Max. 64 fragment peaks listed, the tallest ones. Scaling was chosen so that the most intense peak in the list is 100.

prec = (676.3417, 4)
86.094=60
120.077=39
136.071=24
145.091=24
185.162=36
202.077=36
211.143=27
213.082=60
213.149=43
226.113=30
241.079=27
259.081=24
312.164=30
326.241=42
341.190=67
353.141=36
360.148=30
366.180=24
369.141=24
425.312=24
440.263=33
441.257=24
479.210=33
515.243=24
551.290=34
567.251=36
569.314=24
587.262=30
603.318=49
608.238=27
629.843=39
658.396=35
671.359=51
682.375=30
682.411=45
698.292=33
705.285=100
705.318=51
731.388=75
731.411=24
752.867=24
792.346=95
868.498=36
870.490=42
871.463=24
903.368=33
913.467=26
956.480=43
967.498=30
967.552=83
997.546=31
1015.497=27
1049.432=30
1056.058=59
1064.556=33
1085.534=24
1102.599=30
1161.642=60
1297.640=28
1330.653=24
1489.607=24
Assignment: VREAFQPQEPDFPPPPPDLEQLR [90%]
Monoisotopic mass: 2701.3500 Da; Bonds covered: 9 of 22; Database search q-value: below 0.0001; Protein: Vinculin (VCL, P18206); Position in protein: 831-853; Species: Homo sapiens; Order not shown by the fragments: V1-F5, P7-Q8, P10-D11, P15-D18, L19-R23
Fragment matches:
mz,ion
658.40,y5
1064.56,y9
1161.64,y10
629.84,y11++
603.32,b5
731.39,b6
956.48,b8
1085.53,b9
1297.64,b11
120.08,b2-NH3++
86.09,immonium L/I

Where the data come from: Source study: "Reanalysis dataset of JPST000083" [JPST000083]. The biological source of the sample is Homo sapiens. Digestion enzyme: trypsin. The instrument in this experiment was TripleTOF 5600.